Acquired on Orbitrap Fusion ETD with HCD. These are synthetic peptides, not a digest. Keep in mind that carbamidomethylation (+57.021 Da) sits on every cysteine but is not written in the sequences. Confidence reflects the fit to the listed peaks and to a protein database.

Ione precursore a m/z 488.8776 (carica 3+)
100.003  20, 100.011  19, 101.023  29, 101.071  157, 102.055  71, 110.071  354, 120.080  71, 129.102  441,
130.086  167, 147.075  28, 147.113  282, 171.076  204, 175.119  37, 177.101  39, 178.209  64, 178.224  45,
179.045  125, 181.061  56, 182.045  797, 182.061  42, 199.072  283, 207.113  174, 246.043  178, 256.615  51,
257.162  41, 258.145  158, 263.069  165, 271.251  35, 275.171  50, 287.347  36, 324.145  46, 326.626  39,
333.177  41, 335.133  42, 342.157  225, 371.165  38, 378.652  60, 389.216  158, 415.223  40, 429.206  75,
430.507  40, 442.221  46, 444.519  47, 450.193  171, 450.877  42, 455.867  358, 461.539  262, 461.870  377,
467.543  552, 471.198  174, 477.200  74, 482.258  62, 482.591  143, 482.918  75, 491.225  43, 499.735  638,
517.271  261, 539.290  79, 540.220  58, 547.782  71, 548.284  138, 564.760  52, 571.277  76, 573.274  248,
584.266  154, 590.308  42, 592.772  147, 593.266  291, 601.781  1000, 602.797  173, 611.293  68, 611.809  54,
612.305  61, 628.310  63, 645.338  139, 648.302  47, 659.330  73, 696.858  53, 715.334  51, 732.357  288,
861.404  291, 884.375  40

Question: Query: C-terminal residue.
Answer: That is lysine (K).

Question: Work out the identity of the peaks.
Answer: y1 +K = 147.113 | y2 +Q = 275.171 | y3 +N = 389.216 | y4 +Q = 517.271 | y5 +Q = 645.338 | y6 +S = 732.357 | y7 +E = 861.404 | y8++ +H = 499.735 | y9++ +F = 573.274 | y10++ +G = 601.781 | b2 +DM[Oxidation] = 263.069 | y1-H2O = 129.102 | y1-NH3 = 130.086 | y2-H2O = 257.162 | y2-NH3 = 258.145 | y5-NH3 = 628.310 | y6-NH3 = 715.334 | y8-NH3++ = 491.225 | y9-NH3++ = 564.760 | y10-H2O++ = 592.772 | y10-NH3++ = 593.266 | b2-CH4SO = 199.072 | b5-CH4SO = 540.220 | parent-CH4SO+++ = 467.543 | int(GFH) = 342.157 | int(QQN) = 371.165 | int(GFHE) = 471.198 | immonium Q = 101.071 | immonium E = 102.055 | immonium H = 110.071 | immonium F = 120.080

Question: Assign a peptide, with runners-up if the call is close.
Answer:
1. DM[Oxidation]GFHESQQNQK (99%)

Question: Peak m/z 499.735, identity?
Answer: Identity of m/z 499.735: y8++ - the last 8 residues (HESQQNQK), charge 2+.

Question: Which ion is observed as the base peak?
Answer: At m/z 601.781: y10++, corresponding to the last 10 residues (GFHESQQNQK), charge 2+.

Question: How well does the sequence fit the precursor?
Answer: The mass error is +0.7 ppm, as the calculated m/z is 488.8773.

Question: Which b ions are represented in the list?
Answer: b2.